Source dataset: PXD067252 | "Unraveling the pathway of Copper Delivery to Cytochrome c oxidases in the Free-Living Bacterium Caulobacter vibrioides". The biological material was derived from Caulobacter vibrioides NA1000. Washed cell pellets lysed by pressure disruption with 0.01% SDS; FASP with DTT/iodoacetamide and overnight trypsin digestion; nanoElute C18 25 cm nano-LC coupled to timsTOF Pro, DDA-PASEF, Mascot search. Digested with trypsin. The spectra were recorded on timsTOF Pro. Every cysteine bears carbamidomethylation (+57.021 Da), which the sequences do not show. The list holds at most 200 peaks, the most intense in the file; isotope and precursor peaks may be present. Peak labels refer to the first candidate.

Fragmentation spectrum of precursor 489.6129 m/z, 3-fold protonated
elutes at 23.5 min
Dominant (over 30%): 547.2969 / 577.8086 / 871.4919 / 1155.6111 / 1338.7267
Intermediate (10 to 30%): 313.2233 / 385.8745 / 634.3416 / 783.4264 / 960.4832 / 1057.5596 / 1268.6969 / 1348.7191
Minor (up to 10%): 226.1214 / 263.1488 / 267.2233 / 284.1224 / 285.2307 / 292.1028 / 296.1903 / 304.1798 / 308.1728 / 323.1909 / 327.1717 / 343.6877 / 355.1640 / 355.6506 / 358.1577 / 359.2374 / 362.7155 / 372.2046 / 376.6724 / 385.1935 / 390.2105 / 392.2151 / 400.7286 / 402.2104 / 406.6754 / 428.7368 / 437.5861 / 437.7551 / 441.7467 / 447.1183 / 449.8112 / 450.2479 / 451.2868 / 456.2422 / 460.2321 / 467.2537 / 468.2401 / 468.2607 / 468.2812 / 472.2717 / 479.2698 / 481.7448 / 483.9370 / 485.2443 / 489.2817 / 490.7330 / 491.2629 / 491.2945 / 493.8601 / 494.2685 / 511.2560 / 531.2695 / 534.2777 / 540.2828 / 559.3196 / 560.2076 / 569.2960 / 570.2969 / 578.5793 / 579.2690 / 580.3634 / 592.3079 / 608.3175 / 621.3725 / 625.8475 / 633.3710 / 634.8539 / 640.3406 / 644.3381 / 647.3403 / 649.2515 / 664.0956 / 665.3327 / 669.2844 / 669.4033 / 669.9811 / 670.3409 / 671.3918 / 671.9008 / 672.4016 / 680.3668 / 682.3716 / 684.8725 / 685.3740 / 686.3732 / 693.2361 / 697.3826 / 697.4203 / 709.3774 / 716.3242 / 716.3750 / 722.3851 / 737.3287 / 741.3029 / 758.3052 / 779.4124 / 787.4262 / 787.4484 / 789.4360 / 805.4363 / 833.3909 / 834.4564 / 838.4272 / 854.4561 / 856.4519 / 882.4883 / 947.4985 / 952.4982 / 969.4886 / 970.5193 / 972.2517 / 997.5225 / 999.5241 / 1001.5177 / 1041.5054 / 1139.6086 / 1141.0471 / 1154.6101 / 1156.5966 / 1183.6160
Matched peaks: y4 (450.2479), y5 +P (547.2969), y7++ +PR (400.7286), y8 +A (871.4919), y10 +AD (1057.5596), y11 +P (1154.6101), y11++ (577.8086), y12++ +L (634.3416), y13 +A (1338.7267), b3 +KAL (313.2233), y6-NH3 (686.3732), y6-NH3++ (343.6877), y7-NH3 (783.4264), y7-NH3++ (392.2151), y8-NH3 (854.4561), y9-NH3 (969.4886), y9-NH3++ (485.2443), y11-NH3++ (569.2960), y12-NH3++ (625.8475), a3 (285.2307), p-NH3+++ (483.9370), PAD internal (284.1224), PADA internal (355.1640), PRPGA internal (479.2698), PADAPR internal (608.3175)
Top candidate: KALPADAPRPGAFR
Match confidence: 0.99
Modified residues: none
Formula: C66H107N21O17
Calculated monoisotopic mass: 1465.8154 Da
Mass error: +1.0 ppm
Bond coverage: 8 of 13
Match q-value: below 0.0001
Protein: Large ribosomal subunit protein uL3 (rplC, Q9A8V3)
Taxon: Caulobacter vibrioides
Neutral mass: 1465.817 Da
Order not shown by the fragments: A5-D6, P8-R9, G11-R14